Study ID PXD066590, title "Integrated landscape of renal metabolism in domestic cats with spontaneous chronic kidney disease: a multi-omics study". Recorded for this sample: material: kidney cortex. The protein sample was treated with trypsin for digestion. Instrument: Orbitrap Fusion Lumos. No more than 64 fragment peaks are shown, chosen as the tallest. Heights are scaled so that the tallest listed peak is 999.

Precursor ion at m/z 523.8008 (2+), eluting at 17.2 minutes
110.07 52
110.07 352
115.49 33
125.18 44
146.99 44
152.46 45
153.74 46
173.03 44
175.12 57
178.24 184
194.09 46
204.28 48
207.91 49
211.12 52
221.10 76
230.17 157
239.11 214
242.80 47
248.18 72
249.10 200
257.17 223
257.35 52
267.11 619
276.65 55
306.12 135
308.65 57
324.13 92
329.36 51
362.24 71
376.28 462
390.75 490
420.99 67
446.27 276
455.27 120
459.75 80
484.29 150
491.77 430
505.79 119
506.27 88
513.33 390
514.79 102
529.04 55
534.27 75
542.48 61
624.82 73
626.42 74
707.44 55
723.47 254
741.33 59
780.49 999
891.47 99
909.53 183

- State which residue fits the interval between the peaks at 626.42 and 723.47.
  Observed 97.05, residue mass 97.05, matched to proline (P).

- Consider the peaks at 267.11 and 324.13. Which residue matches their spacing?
  The residue matching the gap of 57.02 is glycine (G), residue mass 57.02.

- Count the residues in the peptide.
  It has 7 residues.

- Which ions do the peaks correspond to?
  - 110.07: immonium H
- 230.17: tag ion
- 239.11: a2
- 249.10: b2-H2O
- 267.11: b2
- 306.12: b3-H2O
- 324.13: b3
- 362.24: y4++
- 376.28: y1
- 390.75: y5++
- 446.27: y6-H2O++
- 455.27: y6++
- 506.27: a5
- 513.33: y2
- 514.79: p-H2O++
- 534.27: b5
- 626.42: y3
- 723.47: y4
- 780.49: y5
- 909.53: y6

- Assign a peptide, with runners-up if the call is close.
  HEGPLHK[TMT6plex]
Estimated confidence: secure

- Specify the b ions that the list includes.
  b2, b3 and b5.

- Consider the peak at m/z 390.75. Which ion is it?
  m/z 390.75 is assigned as y5++, that is, the last 5 residues (GPLHK), charge 2+.